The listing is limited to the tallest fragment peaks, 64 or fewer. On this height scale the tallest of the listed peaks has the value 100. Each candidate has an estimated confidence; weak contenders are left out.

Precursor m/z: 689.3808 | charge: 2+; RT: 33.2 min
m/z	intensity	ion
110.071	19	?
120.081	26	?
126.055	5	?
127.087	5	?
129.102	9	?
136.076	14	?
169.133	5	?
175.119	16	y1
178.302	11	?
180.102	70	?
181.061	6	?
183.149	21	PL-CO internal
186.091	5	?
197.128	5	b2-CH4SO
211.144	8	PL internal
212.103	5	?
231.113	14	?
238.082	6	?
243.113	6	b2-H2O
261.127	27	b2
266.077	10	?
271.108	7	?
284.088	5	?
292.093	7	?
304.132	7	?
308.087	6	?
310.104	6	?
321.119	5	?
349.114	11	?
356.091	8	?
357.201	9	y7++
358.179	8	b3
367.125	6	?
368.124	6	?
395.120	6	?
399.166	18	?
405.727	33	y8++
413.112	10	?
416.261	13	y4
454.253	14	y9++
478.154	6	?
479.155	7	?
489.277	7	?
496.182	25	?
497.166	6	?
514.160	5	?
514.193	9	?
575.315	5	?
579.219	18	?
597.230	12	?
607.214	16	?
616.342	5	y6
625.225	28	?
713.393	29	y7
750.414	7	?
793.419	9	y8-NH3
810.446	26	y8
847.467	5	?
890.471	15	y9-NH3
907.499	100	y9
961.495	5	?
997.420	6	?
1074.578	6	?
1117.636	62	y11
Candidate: LM[+15.9949]PLPPPAEGIAR (confidence 0.99)
PTMs: oxidation on M2 | Formula: C62H104N16O17S | Bonds covered: 8 of 12 | Protein: Alpha-2-macroglobulin (O3P69_017494, A0AAW0TWQ8) | Neutral mass: 1376.747 Da | Termini: one end was not made by the enzyme

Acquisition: The material is from Scylla paramamosain. Gill proteins extracted with 8 M urea and sonication, cleaned up, separated by SDS-PAGE in five fractions, in-gel trypsin digestion, fractions pooled; C18 nanoLC with 194 min gradient on Orbitrap Fusion Lumos, DDA HCD; MaxQuant LFQ. For digestion, trypsin was used. Data were collected with HCD fragmentation on Orbitrap Fusion Lumos.